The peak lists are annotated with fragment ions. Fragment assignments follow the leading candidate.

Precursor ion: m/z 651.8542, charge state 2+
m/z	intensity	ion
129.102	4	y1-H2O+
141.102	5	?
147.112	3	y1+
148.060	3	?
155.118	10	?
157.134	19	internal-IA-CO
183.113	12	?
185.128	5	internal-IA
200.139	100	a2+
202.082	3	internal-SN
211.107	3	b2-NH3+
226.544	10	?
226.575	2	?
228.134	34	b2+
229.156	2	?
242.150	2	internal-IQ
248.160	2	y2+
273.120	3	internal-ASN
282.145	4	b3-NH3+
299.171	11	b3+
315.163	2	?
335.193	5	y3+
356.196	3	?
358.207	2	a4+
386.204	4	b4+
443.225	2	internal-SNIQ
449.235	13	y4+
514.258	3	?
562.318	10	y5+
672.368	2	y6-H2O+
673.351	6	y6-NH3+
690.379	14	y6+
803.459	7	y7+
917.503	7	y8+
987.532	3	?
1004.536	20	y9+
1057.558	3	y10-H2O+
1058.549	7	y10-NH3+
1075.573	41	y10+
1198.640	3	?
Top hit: NIASNIQINSTK
Match probability: 0.99
Modifications: none | Precursor error: -0.1 ppm | Intensity explained: 85% | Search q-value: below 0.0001

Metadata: The biological material was derived from Fervidobacterium pennivorans DSM 9078. Sample details: strain: DSM 9078; genome: CP003260. Proteolytic enzyme: trypsin. Source instrument: Orbitrap Exploris 480.